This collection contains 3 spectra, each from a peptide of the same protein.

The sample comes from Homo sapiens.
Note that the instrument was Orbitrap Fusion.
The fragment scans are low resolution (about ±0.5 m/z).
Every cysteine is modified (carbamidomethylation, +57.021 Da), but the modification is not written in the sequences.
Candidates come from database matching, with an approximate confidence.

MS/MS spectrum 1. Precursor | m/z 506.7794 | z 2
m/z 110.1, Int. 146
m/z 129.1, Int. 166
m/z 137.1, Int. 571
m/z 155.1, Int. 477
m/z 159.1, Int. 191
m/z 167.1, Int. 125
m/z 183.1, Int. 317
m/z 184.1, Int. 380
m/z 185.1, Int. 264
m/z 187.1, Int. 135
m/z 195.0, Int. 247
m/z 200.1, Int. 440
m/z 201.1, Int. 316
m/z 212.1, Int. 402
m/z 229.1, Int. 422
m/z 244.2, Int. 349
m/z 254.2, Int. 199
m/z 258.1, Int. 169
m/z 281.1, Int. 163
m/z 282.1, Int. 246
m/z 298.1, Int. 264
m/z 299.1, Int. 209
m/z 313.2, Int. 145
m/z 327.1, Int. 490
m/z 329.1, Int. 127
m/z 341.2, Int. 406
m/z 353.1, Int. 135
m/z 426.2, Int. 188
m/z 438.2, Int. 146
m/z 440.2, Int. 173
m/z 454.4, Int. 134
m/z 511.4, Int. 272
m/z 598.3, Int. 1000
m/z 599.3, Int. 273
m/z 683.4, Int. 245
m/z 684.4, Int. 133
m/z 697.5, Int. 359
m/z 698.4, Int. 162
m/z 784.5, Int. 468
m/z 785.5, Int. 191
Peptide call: NNSVSGLSVK(+8.01)
Confidence in the match: almost certain
Competing matches: nothing close
Assigned peaks: 137.1 y1-H2O, 155.1 y1, 212.1 b2-NH3, 229.1 b2, 254.2 y2, 298.1 b3-H2O, 341.2 y3, 454.4 y4, 511.4 y5, 598.3 y6, 599.3 y6 isotope, 697.5 y7, 698.4 y7 isotope, 784.5 y8, 785.5 y8 isotope

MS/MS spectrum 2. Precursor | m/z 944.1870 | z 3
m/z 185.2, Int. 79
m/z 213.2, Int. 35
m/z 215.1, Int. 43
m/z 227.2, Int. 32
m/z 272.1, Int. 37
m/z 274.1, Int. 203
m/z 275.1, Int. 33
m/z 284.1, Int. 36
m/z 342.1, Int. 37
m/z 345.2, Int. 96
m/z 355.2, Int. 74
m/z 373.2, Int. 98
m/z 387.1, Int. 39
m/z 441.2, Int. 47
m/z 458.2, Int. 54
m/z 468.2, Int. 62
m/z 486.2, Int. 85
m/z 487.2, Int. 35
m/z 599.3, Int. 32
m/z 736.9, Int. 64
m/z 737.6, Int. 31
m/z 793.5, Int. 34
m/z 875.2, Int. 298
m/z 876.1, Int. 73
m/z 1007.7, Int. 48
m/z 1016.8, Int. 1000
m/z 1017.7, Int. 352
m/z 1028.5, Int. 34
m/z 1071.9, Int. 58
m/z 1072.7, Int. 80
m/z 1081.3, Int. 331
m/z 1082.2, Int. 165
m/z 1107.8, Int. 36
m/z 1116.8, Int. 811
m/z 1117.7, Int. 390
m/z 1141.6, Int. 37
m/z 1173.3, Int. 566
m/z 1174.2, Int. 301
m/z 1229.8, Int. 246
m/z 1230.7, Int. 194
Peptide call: TGDVLLAEPADFESLLLSR(+10.01)PVLEGLR(+10.01)
Confidence in the match: almost certain
Competing matches: nothing close
Assigned peaks: 185.2 y1, 274.1 b3, 345.2 a4, 355.2 y3, 373.2 b4, 458.2 a5, 468.2 b5-H2O, 486.2 b5, 487.2 b5 isotope, 599.3 b6, 736.9 y13^2, 793.5 y7, 875.2 y15^2, 1016.8 y18^2, 1028.5 y9-H2O, 1081.3 y19^2, 1116.8 y20^2, 1173.3 y21^2, 1229.8 y22^2 or b23-H2O^2

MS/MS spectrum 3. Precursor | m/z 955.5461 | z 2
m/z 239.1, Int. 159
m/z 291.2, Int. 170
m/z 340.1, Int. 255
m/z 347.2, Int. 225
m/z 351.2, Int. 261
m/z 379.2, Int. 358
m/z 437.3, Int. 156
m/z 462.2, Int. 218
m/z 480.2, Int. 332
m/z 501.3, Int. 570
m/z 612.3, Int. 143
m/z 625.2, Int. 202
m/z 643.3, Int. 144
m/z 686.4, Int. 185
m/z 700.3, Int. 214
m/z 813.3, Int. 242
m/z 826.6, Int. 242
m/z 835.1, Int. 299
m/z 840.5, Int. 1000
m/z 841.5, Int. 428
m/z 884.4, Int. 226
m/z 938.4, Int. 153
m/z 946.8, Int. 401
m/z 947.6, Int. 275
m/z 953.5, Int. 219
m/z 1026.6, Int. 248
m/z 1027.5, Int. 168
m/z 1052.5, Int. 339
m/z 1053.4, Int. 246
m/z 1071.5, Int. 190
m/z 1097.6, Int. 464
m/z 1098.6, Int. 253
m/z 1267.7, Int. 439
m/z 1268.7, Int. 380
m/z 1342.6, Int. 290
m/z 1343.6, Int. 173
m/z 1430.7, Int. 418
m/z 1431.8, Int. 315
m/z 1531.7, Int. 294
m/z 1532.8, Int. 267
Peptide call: AAVHTYGIASVPNQPLK(+8.01)K(+8.01)
Confidence in the match: almost certain
Competing matches: nothing close
Assigned peaks: 291.2 y2, 351.2 a4, 379.2 b4, 462.2 b5-H2O, 480.2 b5, 501.3 y4, 612.3 y5-NH3, 625.2 b6-H2O, 643.3 b6, 700.3 b7, 813.3 b8, 835.1 y15^2, 840.5 y7, 841.5 y7 isotope, 884.4 b9, 946.8 precursor-H2O^2, 953.5 b10-H2O, 1026.6 y9, 1027.5 y9 isotope, 1052.5 b11-H2O, 1053.4 b11-H2O isotope, 1097.6 y10, 1098.6 y10 isotope, 1267.7 y12, 1268.7 y12 isotope, 1430.7 y13, 1431.8 y13 isotope, 1531.7 y14, 1532.8 y14 isotope

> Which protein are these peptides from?
Probable ATP-dependent RNA helicase DDX20 (DDX20, Q9UHI6).

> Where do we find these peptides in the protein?
TGDVLLAEPADFESLLLSRPVLEGLR (53-78), AAVHTYGIASVPNQPLKK (457-474), NNSVSGLSVK (498-507).

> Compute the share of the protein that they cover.
Of 824 residues, they cover 54 (7%).